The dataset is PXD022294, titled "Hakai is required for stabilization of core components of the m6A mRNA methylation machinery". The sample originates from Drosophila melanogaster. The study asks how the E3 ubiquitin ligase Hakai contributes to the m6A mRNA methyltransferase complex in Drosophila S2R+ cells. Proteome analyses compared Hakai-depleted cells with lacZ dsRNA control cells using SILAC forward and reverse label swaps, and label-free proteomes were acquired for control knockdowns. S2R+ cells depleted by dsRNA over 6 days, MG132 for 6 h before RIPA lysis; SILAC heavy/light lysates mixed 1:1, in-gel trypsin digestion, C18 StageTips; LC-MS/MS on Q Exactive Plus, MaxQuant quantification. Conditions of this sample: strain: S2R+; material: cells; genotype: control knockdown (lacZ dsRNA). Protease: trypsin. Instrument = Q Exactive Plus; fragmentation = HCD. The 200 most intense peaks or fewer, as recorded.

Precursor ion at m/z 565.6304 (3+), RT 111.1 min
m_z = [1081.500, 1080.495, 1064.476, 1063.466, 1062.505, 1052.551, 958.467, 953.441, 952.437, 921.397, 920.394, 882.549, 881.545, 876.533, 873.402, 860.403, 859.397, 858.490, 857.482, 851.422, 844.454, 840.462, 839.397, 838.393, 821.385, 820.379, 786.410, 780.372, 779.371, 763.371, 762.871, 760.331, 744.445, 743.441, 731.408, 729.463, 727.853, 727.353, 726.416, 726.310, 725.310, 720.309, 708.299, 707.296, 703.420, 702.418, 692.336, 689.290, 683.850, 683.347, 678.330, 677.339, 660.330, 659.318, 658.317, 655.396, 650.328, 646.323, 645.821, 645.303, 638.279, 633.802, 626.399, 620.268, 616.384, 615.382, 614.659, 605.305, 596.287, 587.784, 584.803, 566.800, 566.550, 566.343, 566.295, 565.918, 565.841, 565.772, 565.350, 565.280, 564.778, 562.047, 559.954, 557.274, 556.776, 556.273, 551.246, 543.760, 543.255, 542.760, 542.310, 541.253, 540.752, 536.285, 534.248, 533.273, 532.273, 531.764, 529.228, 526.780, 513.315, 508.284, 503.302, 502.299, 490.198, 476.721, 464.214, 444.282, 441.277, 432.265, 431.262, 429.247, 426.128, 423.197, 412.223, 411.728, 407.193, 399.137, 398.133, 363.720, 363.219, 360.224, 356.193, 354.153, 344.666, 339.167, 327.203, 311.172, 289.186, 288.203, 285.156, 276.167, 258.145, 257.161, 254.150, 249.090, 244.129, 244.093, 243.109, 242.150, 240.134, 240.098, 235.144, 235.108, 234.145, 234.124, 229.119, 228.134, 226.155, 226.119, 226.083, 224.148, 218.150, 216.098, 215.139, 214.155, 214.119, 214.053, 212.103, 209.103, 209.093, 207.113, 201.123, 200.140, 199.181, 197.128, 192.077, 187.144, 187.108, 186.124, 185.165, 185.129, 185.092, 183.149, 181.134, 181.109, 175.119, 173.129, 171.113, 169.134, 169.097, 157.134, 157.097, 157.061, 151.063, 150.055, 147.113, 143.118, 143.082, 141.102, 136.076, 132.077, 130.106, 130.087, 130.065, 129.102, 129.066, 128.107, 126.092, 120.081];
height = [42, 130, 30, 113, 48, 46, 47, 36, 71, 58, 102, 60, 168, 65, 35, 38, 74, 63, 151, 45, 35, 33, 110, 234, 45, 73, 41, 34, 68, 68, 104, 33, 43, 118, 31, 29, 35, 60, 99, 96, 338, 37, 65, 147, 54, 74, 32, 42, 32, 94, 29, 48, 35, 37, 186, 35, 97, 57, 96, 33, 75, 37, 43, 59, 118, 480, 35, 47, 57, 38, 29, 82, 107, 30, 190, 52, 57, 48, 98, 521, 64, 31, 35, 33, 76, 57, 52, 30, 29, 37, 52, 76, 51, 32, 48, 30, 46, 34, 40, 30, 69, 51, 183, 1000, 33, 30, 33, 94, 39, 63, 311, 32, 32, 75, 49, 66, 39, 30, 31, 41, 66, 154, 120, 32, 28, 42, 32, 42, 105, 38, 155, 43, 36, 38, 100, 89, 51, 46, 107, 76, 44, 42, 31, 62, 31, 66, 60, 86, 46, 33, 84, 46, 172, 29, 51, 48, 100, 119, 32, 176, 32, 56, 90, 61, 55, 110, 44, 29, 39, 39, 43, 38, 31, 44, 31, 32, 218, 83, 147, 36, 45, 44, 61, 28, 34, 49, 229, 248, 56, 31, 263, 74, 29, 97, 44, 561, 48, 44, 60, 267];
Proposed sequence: KDYGSSSLNQLAAAAAK (prob. 0.99)
Theoretical neutral mass: 1693.8635 Da
Error: +3.5 ppm
Share of listed intensity explained: 46%
Backbone bonds with an ion: 15 of 16
Source protein: MPN domain-containing protein CG4751 (CG4751, Q9VKJ1)
Position in protein: 795-811
Neutral mass: 1693.869 Da
Fragment matches:
y1: 147.113
y2: 218.150
y3: 289.186
y4: 360.224
y5: 431.262
y6: 502.299
y7: 615.382
y8: 743.441
y9: 857.482
y9 2+: 429.247
b2: 244.129
b3: 407.193
b4: 464.214
b5: 551.246
b6: 638.279
b7: 725.310
b8: 838.393
b9: 952.437
b9 2+: 476.721
b10: 1080.495
b10 2+: 540.752
y1-H2O: 129.102
y1-NH3: 130.087
y2-H2O: 200.140
y2-NH3: 201.123
y8-NH3: 726.416
y9-NH3: 840.462
b2-H2O: 226.119
b6-H2O: 620.268
b7-H2O: 707.296
b7-H2O 2+: 354.153
b8-H2O: 820.379
b10-NH3: 1063.466
p-NH3 3+: 559.954
int AA: 143.082
int LA-CO: 157.134
int LA: 185.129
int AAA: 214.119
int QL-CO: 214.155
int LN: 228.134
int QL: 242.150
int NQ: 243.109
int AAAA: 285.156
int LAAA: 327.203
int LNQ: 356.193
imm(Y): 136.076
y1-H2O M+1: 130.106
y5 M+1: 432.265
y6 M+1: 503.302
y7 M+1: 616.384
b7-H2O M+1: 708.299
b7 M+1: 726.310
y8 M+1: 744.445
b8-H2O M+1: 821.385
b8 M+1: 839.397
y9 M+1: 858.490
b9 M+1: 953.441
b10-NH3 M+1: 1064.476
b10 M+1: 1081.500